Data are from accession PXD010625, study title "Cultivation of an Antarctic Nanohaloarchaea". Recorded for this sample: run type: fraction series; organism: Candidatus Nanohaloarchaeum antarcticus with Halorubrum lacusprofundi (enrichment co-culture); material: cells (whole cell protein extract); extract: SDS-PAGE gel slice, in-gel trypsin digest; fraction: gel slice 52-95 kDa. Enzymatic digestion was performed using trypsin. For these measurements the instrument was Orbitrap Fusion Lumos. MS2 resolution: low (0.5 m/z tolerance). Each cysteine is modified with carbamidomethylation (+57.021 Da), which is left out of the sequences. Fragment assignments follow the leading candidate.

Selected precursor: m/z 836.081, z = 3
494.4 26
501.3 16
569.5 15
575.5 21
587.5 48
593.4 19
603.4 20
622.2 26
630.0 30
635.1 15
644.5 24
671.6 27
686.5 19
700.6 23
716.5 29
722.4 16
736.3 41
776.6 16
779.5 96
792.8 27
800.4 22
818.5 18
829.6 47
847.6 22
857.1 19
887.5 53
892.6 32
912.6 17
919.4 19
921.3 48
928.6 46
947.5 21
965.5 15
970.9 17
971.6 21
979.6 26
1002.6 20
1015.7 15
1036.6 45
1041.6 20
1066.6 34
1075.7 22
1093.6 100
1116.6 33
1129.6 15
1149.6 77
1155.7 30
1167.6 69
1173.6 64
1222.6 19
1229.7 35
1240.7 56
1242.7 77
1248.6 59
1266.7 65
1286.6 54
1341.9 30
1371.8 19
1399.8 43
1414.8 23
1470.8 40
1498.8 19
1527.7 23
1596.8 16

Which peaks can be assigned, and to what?
* 1093.6 = y11
* 779.5 = y7
* 1149.6 = b10-H2O
* 1167.6 = b10
* 1266.7 = b11
* 1240.7 = y12
* 1036.6 = y10
* 736.3 = b13(2+)
* 1470.8 = b13
* 1066.6 = b9
* 892.6 = y8
* 979.6 = y9
* 494.4 = y4
* 1527.7 = b14
* 575.5 = y5-H2O or b10-H2O(2+)
* 919.4 = b8
* 593.4 = y5
* 722.4 = y6
* 1596.8 = b15-H2O

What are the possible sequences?
- TTFVFAHDFTVFGGSLGEVFAEK [0.99]